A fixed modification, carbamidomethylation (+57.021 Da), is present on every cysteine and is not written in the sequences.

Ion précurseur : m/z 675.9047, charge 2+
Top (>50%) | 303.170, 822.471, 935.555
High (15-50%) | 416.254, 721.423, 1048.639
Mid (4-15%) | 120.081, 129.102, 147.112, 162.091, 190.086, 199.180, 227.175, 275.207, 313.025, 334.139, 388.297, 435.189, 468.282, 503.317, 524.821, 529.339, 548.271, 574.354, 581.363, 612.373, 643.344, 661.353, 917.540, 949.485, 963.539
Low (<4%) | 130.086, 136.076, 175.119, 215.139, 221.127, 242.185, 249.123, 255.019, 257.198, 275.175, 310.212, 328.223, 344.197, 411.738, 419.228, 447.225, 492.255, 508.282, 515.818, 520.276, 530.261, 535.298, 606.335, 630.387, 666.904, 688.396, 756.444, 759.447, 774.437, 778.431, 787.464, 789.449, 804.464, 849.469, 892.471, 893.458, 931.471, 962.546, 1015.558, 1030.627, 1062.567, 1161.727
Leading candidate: [+42.0106]-FLLLTFADLKK [0.99]
Modifications: acetylation on the N-terminus
Precursor mass error: -0.8 ppm
From protein: Ubiquitin-like modifier-activating enzyme ATG7 (ATG7, O95352)
Measured neutral mass: 1349.795 Da
Fragment assignments:
ion	m/z
F immonium	120.081
y1-H2O	129.102
y1-NH3	130.086
y1	147.112
a1	162.091
b1	190.086
LL-CO internal	199.180
LT internal	215.139
TF-CO internal	221.127
LL internal	227.175
LK internal	242.185
TF internal	249.123
y2-H2O	257.198
a2	275.175
y2	275.207
b2	303.170
LLT-H2O internal	310.212
LLT internal	328.223
FAD internal	334.139
y7++	411.738
b3	416.254
TFAD internal	435.189
FADL internal	447.225
y8++	468.282
y4	503.317
y9-H2O++	515.818
y9++	524.821
b4	529.339
y5	574.354
y10++	581.363
b5-H2O	612.373
b5	630.387
p-H2O++	666.904
y6	721.423
b6-H2O	759.447
y7-H2O	804.464
y7	822.471
y8-H2O	917.540
y8	935.555
y9-H2O	1030.627
y9	1048.639
y10	1161.727

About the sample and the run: The sample under study is from Homo sapiens. Cleaved with trypsin. Fragmentation was done with HCD.